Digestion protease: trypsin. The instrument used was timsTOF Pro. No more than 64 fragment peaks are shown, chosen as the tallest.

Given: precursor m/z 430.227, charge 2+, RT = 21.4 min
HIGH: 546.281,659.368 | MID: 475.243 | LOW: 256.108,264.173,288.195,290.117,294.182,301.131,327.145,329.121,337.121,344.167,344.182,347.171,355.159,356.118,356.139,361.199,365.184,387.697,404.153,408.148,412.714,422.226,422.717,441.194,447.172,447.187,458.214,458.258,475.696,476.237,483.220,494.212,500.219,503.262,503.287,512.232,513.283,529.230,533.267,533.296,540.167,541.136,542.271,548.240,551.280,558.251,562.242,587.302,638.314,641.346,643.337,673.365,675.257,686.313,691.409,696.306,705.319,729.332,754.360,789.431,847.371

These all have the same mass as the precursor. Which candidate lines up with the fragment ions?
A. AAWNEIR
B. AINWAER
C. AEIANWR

(C)
Ion types: b and y; matched: 0 for A, 0 for B and 4 for C.

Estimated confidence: high
Peak labels: [(301.131, "internal NW"), (344.167, "y(2)-NH3"), (361.199, "y(2)"), (458.214, "y(3)-NH3"), (475.243, "y(3)"), (546.281, "y(4)"), (659.368, "y(5)")]